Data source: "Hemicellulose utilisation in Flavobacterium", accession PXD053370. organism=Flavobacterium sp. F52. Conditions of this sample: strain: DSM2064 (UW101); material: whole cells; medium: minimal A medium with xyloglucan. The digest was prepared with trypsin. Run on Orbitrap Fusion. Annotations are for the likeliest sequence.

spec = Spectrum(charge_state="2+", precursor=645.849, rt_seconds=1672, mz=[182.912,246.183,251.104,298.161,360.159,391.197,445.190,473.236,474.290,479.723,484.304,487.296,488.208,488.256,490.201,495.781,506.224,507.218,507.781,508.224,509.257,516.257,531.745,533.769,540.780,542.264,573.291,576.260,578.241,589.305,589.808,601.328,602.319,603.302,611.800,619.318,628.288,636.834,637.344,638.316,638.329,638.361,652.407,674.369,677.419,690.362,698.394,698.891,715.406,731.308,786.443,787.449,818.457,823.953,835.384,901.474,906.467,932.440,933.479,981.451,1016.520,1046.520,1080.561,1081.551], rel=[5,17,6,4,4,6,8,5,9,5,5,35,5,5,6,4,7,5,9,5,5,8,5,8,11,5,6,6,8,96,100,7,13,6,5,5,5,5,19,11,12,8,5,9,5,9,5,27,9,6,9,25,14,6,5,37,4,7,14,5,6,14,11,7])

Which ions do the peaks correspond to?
{"246.183": "y2 +VK", "474.290": "y4 +LD", "690.362": "y6 +TD", "818.457": "y7 +K", "933.479": "y8 +D", "1080.561": "y9 +F", "540.780": "y9++", "589.305": "y10++ +P", "473.236": "b4", "601.328": "b5 +K", "636.834": "parent-H2O++", "637.344": "parent-NH3++", "391.197": "int. FDK", "445.190": "int. TDLD", "589.808": "y10++ M+1"}

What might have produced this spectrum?
1) LPFDKTDLDVK (98%)
Further peaks fit a co-eluting peptide: DYIDALDPSKR, charge 2, m/z 646.83; its peaks: y4 487.296, b5 578.241, y5 602.319, y6 715.406, y7 786.443, y8 901.474